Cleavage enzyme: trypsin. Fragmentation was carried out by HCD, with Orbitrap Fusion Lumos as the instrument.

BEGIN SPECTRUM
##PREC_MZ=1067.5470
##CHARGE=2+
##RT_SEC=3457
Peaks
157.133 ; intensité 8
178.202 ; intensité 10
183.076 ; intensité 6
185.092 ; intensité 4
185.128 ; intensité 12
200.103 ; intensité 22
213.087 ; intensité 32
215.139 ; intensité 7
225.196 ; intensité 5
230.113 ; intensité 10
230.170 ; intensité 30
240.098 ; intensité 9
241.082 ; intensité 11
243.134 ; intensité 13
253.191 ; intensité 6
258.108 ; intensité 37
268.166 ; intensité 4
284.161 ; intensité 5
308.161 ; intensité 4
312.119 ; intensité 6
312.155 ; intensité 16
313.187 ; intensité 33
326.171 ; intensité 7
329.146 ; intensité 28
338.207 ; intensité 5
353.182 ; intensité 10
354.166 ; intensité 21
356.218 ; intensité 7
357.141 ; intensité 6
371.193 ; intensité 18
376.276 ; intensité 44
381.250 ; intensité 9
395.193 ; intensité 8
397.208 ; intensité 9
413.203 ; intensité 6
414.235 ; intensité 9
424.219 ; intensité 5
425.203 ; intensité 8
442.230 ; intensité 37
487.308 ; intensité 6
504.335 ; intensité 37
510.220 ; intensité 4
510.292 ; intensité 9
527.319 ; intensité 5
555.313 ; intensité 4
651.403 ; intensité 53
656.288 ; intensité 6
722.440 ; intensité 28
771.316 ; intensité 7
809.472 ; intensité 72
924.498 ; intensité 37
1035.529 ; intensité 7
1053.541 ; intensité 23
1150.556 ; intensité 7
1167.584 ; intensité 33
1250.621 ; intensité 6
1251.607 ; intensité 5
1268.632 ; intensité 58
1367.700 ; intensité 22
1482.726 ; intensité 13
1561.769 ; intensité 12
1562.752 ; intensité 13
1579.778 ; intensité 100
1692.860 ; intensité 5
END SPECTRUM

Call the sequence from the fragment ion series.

The uncharged mass of the precursor at m/z 1067.5470 (2+) is 2133.079 Da.

y-ion series, C-terminus onward, starting at 19.018 (water plus a proton):
y1 376.276: +357.258 = K(+229.16)
y2 504.335: +128.059 = Q
y3 651.403: +147.068 = F
y4 722.440: +71.037 = A
y5 809.472: +87.032 = S
y6 924.498: +115.026 = D
y7 1053.541: +129.043 = E
y8 1167.584: +114.043 = N
y9 1268.632: +101.048 = T
y10 1367.700: +99.068 = V
y11 1482.726: +115.026 = D
y12 1579.778: +97.052 = P
y13 1692.860: +113.082 = L/I
Final y -> MH+: 441.23 = an open gap

We read the b series from the N-terminus, starting from a proton (1.007):
b2 185.128: +184.121 = a gap that fits A + L/I (order open)
b3 313.187: +128.059 = Q
b4 442.230: +129.043 = E
b5 555.313: +113.083 = L/I

Reading, N- to C-terminus: [184.121]QELPDVTNEDSAFQK[TMT6plex] (unresolved stretches are given as masses). Mass does not tell L from I, so L stands for either.

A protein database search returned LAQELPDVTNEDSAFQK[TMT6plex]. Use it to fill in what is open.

LA accounts for the 184.121 gap (calc. 184.121).
Whole peptide: calculated 2133.079 Da, measured 2133.079.

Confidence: 99%
Peak annotations: [(1579.778, "y12"), (809.472, "y5"), (1268.632, "y9"), (651.403, "y3"), (376.276, "y1"), (442.230, "b4"), (924.498, "y6"), (504.335, "y2"), (258.108, "internal QE"), (1167.584, "y8"), (313.187, "b3"), (213.087, "internal PD"), (230.170, "intact tag"), (329.146, "internal AQE"), (722.440, "y4"), (1053.541, "y7"), (1367.700, "y10"), (200.103, "internal AQ"), (371.193, "internal QEL"), (312.155, "internal PDV"), (1562.752, "y12-NH3"), (243.134, "internal EL"), (1482.726, "y11"), (185.128, "b2"), (1561.769, "y12-H2O"), (230.113, "internal QE-CO"), (353.182, "internal QEL-H2O"), (414.235, "a4"), (240.098, "internal QE-H2O"), (157.133, "a2"), (425.203, "b4-NH3"), (1035.529, "y7-H2O"), (1150.556, "y8-NH3"), (215.139, "internal EL-CO"), (326.171, "internal LPD"), (487.308, "y2-NH3"), (413.203, "internal PDVT"), (656.288, "internal PDVTNE"), (1250.621, "y9-H2O"), (424.219, "b4-H2O"), (527.319, "a5"), (1692.860, "y13"), (1251.607, "y9-NH3"), (185.092, "internal PD-CO"), (555.313, "b5")]